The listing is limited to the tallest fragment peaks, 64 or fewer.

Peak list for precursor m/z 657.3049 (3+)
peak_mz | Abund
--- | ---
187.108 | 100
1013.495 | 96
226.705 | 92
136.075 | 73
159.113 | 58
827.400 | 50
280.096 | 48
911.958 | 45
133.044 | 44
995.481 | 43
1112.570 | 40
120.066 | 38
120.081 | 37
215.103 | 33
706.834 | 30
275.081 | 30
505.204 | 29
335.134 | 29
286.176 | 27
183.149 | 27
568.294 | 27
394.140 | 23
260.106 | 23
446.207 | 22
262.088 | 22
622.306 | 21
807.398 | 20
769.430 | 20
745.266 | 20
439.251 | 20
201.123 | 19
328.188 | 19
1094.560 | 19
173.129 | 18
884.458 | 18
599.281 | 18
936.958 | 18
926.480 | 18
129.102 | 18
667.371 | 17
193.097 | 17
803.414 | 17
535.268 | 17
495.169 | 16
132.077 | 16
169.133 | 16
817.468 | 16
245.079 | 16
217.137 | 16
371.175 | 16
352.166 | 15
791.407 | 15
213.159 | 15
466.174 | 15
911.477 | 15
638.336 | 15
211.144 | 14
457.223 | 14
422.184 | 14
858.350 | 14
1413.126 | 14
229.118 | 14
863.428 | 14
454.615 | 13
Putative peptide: SVVC(+57.02)PILDEVIMGYNC(+57.02)T
Estimated probability: 0.99
Modifications: carbamidomethylation on C4 and carbamidomethylation on C16; Monoisotopic mass: 1968.8995 Da; Error: -3.4 ppm; Protein match: Kinesin-like protein KIF11 (KIF11, P52732); Neutral mass: 1968.893 Da; Residues the ladder does not order: S1-V2, P5-L7, M12-Y14
Peak labels:
187.108 b2
1013.495 b9
136.075 imm(Y)
159.113 a2
280.096 y2
133.044 imm(C(cam))
995.481 b9-18
1112.570 b10
120.066 y1
275.081 internal NC(+57.02)
335.134 internal GYN
286.176 b3
183.149 internal PI-28
394.140 y3
260.106 internal VC(+57.02)
446.207 b4
262.088 y2-18
769.430 b7
745.266 y6
201.123 internal LD-28
1094.560 b10-18
884.458 b8
667.371 internal PILDEV
495.169 internal GYNC(+57.02)
245.079 internal DE
371.175 internal C(+57.02)PI
213.159 internal VI
466.174 internal MGYN
638.336 b6-18
211.144 internal PI
858.350 y7
229.118 internal LD

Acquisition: Organism of origin: Homo sapiens. Recorded for this sample: material: cell lysate immunoprecipitate; genotype: USP20-Flag overexpression; treatment: anti-Flag (USP20-Flag) pull-down. Protein digestion was performed with trypsin. Measurements were performed with Orbitrap Exploris 480 as the instrument. Charge deconvolution was applied to those fragments whose charge was readable.